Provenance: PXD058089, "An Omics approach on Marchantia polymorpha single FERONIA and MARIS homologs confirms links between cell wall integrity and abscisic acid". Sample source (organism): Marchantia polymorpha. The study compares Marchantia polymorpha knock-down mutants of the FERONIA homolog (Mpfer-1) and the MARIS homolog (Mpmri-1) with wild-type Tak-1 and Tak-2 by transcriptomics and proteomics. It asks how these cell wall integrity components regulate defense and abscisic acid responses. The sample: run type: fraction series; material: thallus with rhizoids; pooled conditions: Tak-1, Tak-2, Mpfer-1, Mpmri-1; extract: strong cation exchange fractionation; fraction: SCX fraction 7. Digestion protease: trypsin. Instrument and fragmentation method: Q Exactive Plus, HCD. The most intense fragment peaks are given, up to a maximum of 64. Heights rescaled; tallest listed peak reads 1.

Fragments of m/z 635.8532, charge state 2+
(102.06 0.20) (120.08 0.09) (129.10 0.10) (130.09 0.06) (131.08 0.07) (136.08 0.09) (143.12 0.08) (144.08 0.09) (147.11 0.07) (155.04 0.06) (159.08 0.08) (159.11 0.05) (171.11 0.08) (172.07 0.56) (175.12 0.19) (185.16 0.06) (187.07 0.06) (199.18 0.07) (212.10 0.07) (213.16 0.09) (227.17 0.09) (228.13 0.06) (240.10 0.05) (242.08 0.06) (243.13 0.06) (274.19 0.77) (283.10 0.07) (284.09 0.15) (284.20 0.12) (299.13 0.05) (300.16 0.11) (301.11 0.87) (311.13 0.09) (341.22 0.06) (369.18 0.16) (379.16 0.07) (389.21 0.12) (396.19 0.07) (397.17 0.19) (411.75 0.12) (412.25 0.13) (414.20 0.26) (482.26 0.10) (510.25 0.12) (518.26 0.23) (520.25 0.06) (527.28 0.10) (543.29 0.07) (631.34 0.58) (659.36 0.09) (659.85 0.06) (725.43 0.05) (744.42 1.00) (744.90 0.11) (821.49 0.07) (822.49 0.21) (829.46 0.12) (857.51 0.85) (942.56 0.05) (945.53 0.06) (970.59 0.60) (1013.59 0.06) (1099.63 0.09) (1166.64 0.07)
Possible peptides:
1) NGELLLLEN[Deamidated]VR	0.99
Formula: C55H95N15O19
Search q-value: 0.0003
From protein: Phosphoglycerate kinase (AXG93_1543s1030, A0A176VXE6)
Order taken from the database: N1-G2
Ions assigned: E immonium at 102.06, a2 at 144.08, b2-NH3 at 155.04, internal-GE-CO at 159.08, b2 at 172.07, y1 at 175.12, internal-GE at 187.07, internal-LL-CO at 199.18, internal-LL at 227.17, internal-EL at 243.13, y2 at 274.19, b3-H2O at 283.10, b3-NH3 at 284.09, internal-GEL at 300.16, b3 at 301.11, y3 at 389.21, b4-H2O at 396.19, b4-NH3 at 397.17, b4 at 414.20, b5-NH3 at 510.25, y4 at 518.26, b5 at 527.28, y5 at 631.34, y6 at 744.42, y7 at 857.51, y8 at 970.59, y9 at 1099.63